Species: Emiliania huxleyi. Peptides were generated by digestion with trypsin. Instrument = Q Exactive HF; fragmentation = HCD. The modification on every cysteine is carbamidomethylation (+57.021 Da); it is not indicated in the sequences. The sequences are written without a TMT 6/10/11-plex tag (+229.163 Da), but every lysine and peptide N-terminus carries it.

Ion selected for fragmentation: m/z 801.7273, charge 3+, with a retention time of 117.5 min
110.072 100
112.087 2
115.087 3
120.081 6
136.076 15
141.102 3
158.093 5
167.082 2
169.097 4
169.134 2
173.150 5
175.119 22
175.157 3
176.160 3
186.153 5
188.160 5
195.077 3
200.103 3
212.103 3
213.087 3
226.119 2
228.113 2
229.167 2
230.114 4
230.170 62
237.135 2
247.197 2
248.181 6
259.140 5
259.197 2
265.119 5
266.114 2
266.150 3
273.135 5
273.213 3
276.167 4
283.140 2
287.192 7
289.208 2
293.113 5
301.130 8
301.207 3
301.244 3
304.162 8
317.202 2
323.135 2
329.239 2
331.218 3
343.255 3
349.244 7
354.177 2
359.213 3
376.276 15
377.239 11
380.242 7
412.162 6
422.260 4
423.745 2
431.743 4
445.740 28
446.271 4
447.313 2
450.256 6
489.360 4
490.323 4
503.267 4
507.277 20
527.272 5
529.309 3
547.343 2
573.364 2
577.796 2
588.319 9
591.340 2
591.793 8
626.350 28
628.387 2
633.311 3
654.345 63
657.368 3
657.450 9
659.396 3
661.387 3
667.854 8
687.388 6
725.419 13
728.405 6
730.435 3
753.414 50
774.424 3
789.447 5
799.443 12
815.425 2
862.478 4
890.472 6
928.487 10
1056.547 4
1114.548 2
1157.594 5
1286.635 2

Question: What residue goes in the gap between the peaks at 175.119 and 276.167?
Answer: Here the gap is 101.048, a match for threonine (T) with its residue mass of 101.048.

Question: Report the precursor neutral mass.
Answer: That works out to 2402.160 Da: (m/z − 1.00728) × 3.

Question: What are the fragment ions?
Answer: immonium H = 110.072, immonium R-NH3 = 112.087, immonium F = 120.081, immonium Y = 136.076, y1-NH3 = 158.093, y1 = 175.119, int(AQ) = 200.103, int(TQ-H2O) = 212.103, int(TQ) = 230.114, cleaved tag = 230.170, int(VH) = 237.135, y2-NH3 = 259.140, a1 = 259.197, int(YE-CO) = 265.119, int(HY-CO) = 273.135, y2 = 276.167, b1 = 287.192, int(YE) = 293.113, int(HY) = 301.130, a2 = 422.260, b6++ = 445.740, y4 = 446.271, b2 = 450.256, b3 = 507.277, b7++ = 527.272, y5-CH4SO = 529.309, b8++ = 591.793, a4 = 626.350, b9-H2O++ = 633.311, b4 = 654.345, y6-CH4SO = 657.368, a5 = 725.419, y7-CH4SO = 728.405, b5 = 753.414, y8-CH4SO = 799.443, a6 = 862.478, b6 = 890.472, y9-CH4SO = 928.487, y10-CH4SO = 1056.547, y11-CH4SO = 1157.594, y12-CH4SO = 1286.635

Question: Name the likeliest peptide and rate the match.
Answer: GYGFVHYETQEAAQM(+15.99)AVTR
Match probability: 99%
Could also be: none found

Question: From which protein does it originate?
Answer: Polyadenylate-binding protein (PABP1, R1DHZ4), residues 137 to 155 (shared; other genes: 1).

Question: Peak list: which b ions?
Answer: b1, b2, b3, b4, b5, b6, b7 and b8.

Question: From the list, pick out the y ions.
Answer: y1, y2 and y4.

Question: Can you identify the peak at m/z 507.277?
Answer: For m/z 507.277, the assignment is b3: the first 3 residues (GYG), charge 1+.